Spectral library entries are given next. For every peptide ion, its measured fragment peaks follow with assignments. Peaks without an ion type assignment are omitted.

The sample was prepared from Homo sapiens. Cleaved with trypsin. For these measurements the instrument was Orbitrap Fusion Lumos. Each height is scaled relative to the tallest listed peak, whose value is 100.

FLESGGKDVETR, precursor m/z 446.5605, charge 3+
peak 120.080 / 100 <imm(F)>
peak 175.119 / 15 <y1>
peak 186.123 / 6 <internal GK>
peak 215.139 / 8 <internal LE-CO>
peak 233.164 / 45 <a2>
peak 243.135 / 6 <internal LE>
peak 261.160 / 10 <b2>
peak 276.167 / 34 <y2>
peak 374.204 / 5 <y6^2>
peak 402.715 / 6 <y7^2>
peak 405.208 / 12 <y3>
peak 431.226 / 12 <y8^2>
peak 474.741 / 29 <y9^2>
peak 504.277 / 20 <y4>
peak 530.258 / 33 <y10-H2O^2>
peak 539.260 / 20 <y10^2>
peak 595.806 / 13 <y11^2>
peak 619.304 / 34 <y5>
peak 804.421 / 6 <y7>
peak 861.440 / 14 <y8>
peak 948.470 / 9 <y9>
Confidence: 99%

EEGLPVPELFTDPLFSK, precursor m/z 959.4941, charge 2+
peak 169.132 / 33 <internal PV-CO>
peak 197.127 / 7 <internal PV>
peak 199.107 / 4 <internal PE-CO>
peak 211.143 / 4 <internal LP>
peak 213.086 / 2 <internal DP>
peak 227.101 / 13 <internal PE>
peak 231.097 / 3 <a2>
peak 234.143 / 6 <y2>
peak 241.081 / 28 <b2-H2O>
peak 259.091 / 6 <b2>
peak 268.164 / 3 <internal GLP>
peak 298.102 / 19 <b3-H2O>
peak 316.113 / 35 <b3>
peak 326.170 / 5 <internal VPE>
peak 340.186 / 9 <internal PEL>
peak 358.211 / 3 <internal PLF>
peak 381.212 / 7 <y3>
peak 401.202 / 17 <a4>
peak 411.187 / 8 <b4-H2O>
peak 429.196 / 9 <b4>
peak 445.241 / 2 <internal PLFS>
peak 487.254 / 3 <internal PELF>
peak 494.296 / 2 <y4>
peak 498.252 / 3 <a5>
peak 508.240 / 3 <b5-H2O>
peak 526.246 / 5 <b5>
peak 591.349 / 70 <y5>
peak 597.325 / 10 <a6>
peak 625.318 / 6 <b6>
peak 647.338 / 21 <y11^2>
peak 703.329 / 20 <internal PELFTD>
peak 706.376 / 9 <y6>
peak 745.399 / 2 <y13^2>
peak 807.425 / 12 <y7>
peak 954.493 / 16 <y8>
peak 1067.579 / 16 <y9>
peak 1196.616 / 5 <y10>
peak 1275.666 / 4 <y11-H2O>
peak 1293.674 / 100 <y11>
peak 1392.724 / 4 <y12>
peak 1489.795 / 55 <y13>
Confidence: 99%

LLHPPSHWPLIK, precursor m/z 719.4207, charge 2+
peak 129.102 / 16 <y1-H2O>
peak 130.086 / 6 <y1-NH3>
peak 147.112 / 9 <y1>
peak 159.091 / 9 <imm(W)>
peak 199.180 / 6 <a2>
peak 211.143 / 8 <internal PL>
peak 227.176 / 5 <b2>
peak 235.118 / 8 <internal HP>
peak 251.150 / 3 <internal LH>
peak 260.196 / 7 <y2>
peak 346.223 / 17 <b3-H2O>
peak 364.234 / 75 <b3>
peak 419.203 / 6 <internal HPPS>
peak 470.333 / 23 <y4>
peak 489.287 / 3 <y8^2>
peak 533.283 / 5 <b9^2>
peak 537.807 / 27 <y9^2>
peak 589.823 / 7 <b10^2>
peak 597.331 / 6 <y10-H2O^2>
peak 605.285 / 17 <internal PPSHW>
peak 606.334 / 15 <y10^2>
peak 656.414 / 5 <y5>
peak 710.917 / 5 <precursor-NH3^2>
peak 782.426 / 6 <b7>
peak 880.506 / 4 <y7>
peak 968.506 / 8 <b8>
peak 977.553 / 15 <y8>
peak 1056.605 / 5 <y9-H2O>
peak 1065.548 / 3 <b9>
peak 1074.607 / 100 <y9>
peak 1211.648 / 5 <y10>
Confidence: 99%